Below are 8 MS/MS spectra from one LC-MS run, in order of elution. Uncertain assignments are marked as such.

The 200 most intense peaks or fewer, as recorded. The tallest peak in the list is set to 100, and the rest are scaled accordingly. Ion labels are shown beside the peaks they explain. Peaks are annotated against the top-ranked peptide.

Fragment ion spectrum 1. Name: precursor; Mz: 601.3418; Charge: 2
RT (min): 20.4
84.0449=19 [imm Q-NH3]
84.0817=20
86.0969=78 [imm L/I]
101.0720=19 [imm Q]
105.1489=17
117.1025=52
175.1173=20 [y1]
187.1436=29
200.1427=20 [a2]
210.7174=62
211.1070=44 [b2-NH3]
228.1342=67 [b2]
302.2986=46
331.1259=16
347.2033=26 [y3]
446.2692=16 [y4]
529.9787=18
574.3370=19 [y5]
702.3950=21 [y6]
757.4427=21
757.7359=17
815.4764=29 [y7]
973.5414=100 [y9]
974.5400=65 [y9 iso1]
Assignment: VQSALQQVTAR via the M+1 peak 99%
Elemental formula: C50H89N17O17 | Bond coverage: 7 of 10 | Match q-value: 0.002

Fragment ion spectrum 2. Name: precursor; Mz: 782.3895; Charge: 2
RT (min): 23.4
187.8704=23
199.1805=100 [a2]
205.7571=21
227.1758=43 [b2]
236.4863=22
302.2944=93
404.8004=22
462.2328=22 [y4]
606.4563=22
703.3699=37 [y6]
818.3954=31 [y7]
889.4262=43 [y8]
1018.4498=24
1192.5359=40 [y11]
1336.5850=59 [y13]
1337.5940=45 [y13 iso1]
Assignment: ILGSSSEADLQETGR via the M+1 peak 90%
Elemental formula: C63H107N19O27 | Bond coverage: 6 of 14 | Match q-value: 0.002

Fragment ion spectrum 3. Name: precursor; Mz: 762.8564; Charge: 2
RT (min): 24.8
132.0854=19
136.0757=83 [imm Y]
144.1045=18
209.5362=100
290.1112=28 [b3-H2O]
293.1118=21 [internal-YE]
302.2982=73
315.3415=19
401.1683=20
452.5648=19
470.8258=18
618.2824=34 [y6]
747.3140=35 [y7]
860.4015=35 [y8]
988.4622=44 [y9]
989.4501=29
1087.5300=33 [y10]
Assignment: GSYEVQLEGEGEAR via the M+1 peak 90%
Elemental formula: C63H98N18O26 | Bond coverage: 5 of 13 | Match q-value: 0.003

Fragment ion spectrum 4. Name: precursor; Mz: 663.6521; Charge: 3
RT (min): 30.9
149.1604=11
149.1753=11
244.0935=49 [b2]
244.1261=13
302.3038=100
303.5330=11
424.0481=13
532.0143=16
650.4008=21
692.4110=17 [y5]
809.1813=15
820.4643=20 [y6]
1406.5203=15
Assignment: DQVEESVDEHQYQLLR via the M+1 peak 60%

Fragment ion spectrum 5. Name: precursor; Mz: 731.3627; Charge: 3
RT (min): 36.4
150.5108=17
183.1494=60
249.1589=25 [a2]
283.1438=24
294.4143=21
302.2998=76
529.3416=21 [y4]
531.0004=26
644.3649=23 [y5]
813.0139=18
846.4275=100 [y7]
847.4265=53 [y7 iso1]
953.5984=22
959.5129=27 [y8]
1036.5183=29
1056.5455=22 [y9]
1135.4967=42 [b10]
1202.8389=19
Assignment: YLSAHFETGEPISDDIIQR via the M+1 peak 90%
Elemental formula: C97H147N25O33 | Bond coverage: 5 of 18 | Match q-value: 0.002

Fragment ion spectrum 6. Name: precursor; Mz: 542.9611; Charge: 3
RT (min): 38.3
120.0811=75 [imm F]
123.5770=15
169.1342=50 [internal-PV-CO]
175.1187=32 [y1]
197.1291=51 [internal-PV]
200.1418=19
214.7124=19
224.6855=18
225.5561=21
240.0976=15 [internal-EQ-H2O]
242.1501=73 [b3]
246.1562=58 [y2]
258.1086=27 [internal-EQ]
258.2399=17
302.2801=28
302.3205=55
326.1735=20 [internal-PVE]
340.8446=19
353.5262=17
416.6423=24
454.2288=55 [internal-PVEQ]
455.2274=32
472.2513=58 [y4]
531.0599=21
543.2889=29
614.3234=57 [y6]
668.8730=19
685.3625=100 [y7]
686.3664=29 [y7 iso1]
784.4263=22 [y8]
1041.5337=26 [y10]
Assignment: GALFPVEQVAAAPEAR via the M+1 peak 99%
Elemental formula: C73H116N20O22 | Bond coverage: 8 of 15 | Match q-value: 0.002

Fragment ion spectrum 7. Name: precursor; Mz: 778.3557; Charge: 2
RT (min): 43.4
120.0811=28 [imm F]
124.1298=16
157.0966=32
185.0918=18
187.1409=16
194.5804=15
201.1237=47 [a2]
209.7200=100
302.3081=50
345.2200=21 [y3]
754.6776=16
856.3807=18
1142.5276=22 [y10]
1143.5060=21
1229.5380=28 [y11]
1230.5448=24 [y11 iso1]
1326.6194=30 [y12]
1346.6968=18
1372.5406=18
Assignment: DLPSGDDYAFELGR via the M+1 peak 65%

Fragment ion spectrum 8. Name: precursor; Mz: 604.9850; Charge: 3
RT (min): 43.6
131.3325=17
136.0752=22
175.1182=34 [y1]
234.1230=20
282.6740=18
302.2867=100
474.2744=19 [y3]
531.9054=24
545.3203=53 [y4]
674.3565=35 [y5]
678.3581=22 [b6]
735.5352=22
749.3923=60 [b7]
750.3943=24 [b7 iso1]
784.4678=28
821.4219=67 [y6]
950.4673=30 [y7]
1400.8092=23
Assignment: IIEHNAAIEFEALWR via the M+1 peak 90%
Elemental formula: C84H126N22O23 | Bond coverage: 8 of 14 | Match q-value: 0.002

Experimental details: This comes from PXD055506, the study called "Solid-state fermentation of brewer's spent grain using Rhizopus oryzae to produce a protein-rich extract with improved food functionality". The study covers Hordeum vulgare and Rhizopus arrhizus. Sample conditions: treatment: solid-state fermentation with Rhizopus oryzae; material: brewer's spent grain. Cleavage enzyme: trypsin. Acquisition details: instrument Q Exactive HF, fragmentation HCD.